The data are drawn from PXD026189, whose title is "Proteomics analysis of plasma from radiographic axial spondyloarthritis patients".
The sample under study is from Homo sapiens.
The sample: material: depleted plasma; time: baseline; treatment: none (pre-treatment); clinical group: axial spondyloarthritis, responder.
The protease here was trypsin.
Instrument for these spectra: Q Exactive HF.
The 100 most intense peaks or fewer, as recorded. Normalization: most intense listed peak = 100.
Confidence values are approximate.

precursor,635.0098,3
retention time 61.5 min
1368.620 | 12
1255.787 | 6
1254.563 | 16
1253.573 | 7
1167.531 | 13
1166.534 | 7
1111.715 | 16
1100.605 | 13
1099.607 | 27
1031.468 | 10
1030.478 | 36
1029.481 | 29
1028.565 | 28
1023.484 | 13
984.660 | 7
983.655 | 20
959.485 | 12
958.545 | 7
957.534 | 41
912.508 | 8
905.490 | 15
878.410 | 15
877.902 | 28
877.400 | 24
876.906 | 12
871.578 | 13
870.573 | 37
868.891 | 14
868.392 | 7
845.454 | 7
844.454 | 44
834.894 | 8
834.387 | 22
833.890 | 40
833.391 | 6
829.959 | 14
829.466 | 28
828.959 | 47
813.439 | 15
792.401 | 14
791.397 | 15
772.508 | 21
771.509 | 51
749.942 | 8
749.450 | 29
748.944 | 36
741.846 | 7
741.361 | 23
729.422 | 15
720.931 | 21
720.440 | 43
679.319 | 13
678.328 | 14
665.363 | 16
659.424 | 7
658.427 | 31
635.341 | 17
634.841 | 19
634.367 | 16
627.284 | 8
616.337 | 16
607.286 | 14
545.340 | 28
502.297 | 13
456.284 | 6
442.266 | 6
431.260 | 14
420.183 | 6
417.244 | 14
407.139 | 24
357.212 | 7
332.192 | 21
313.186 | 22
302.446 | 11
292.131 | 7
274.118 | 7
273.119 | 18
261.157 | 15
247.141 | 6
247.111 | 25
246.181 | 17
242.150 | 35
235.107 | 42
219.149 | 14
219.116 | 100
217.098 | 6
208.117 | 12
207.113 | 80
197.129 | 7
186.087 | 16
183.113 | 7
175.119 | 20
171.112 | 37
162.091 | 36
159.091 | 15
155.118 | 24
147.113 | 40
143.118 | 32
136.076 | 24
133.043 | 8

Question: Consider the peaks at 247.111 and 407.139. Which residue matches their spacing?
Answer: For a gap of 160.028, the match is cysteine (C) with carbamidomethylation, with residue mass 160.031.

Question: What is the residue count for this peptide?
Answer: The peptide is 17 residues long.

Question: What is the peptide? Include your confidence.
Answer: M(+15.99)VC(+57.02)GPSGSQLVLLKLER (prob. 0.99)

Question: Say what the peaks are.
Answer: {"175.119": "y1", "417.244": "y3", "545.340": "y4", "658.427": "y5", "771.509": "y6", "870.573": "y7", "983.655": "y8", "1111.715": "y9", "1255.787": "y11", "720.440": "y13^2+", "748.944": "y14^2+", "828.959": "y15^2+", "247.111": "b2", "407.139": "b3", "183.113": "b2-CH4SO", "219.116": "a2", "273.119": "int. GSQ", "133.043": "imm C(cam)", "659.424": "y5 iso1", "749.450": "y14^2+ iso1", "772.508": "y6 iso1", "829.466": "y15^2+ iso1", "871.578": "y7 iso1", "984.660": "y8 iso1"}

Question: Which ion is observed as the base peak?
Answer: At m/z 219.116: a2, corresponding to the first 2 residues (MV), charge 1+, minus CO.

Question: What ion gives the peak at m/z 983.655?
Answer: m/z 983.655: y8, the last 8 residues (LVLLKLER), charge 1+.

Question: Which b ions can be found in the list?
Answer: b2 and b3.

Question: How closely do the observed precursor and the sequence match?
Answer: The calculated m/z is 635.0095, so the error is +0.5 ppm.